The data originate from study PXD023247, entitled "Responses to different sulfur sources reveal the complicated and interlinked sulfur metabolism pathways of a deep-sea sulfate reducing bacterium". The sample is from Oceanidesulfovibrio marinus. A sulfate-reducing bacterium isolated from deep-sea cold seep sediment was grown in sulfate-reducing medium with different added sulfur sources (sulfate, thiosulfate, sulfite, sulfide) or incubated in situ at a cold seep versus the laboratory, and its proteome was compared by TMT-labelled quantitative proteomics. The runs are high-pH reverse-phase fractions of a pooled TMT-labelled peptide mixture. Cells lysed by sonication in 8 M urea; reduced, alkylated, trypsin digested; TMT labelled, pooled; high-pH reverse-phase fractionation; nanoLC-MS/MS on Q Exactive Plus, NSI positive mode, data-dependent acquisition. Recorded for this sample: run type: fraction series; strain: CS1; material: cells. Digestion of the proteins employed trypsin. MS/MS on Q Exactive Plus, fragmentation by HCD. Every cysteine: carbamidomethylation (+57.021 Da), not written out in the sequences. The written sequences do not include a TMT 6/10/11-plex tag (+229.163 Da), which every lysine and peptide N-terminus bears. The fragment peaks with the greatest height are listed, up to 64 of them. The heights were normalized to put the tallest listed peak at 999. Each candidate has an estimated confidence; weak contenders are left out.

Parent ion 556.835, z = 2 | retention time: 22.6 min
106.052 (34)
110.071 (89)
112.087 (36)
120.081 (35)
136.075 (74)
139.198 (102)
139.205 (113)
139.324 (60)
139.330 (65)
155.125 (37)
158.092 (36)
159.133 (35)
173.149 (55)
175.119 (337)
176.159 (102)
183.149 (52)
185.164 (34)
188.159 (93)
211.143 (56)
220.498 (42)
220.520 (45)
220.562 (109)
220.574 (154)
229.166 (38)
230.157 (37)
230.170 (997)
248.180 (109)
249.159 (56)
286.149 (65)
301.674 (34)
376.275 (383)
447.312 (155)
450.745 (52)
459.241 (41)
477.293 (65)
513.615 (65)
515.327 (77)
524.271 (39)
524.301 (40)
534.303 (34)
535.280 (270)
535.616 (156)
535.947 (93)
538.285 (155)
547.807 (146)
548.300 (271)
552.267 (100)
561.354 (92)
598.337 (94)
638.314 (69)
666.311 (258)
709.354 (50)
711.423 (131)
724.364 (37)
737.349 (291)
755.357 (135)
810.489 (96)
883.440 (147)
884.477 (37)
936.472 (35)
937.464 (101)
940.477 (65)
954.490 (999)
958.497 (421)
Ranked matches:
1. PAAELVQR | likely
Observed mass: 1111.655 Da
Annotation:
| m/z | ion |
|---|---|
| 175.119 | y1 |
| 515.327 | y4 |
| 598.337 | b4 |
| 711.423 | b5 |
| 810.489 | b6 |
| 158.092 | y1-NH3 |
| 286.149 | y2-NH3 |
| 112.087 | immonium R-NH3 |
| 230.170 | intact tag |